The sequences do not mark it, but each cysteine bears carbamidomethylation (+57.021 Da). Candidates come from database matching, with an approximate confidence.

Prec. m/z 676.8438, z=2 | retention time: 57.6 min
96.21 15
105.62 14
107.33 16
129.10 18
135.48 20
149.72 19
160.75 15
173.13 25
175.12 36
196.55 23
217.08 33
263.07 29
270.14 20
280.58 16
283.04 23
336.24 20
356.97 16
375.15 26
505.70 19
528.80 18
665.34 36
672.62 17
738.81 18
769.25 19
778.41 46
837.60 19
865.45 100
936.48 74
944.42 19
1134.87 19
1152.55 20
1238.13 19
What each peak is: a2 173.13, y1 175.12, SE internal 217.08, b3-H2O 270.14, SSEA internal 375.15, y5 665.34, y6 778.41, y7 865.45, y8 936.48, y10 1152.55
Peptide: LSSEASLNNYVR
Estimated confidence: 99%
Competing matches: nothing close
Formula: C57H93N17O21
Precursor error: -0.1 ppm
Share of listed intensity explained: 50%
Cleavages seen: 6 of 11
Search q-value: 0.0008
Residues whose order the peaks leave open: L1-S2, S3-E4, N8-V11

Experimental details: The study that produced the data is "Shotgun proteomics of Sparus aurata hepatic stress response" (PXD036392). The biological source of the sample is Sparus aurata. Proteolytic enzyme: trypsin. Spectra were acquired on Q Exactive.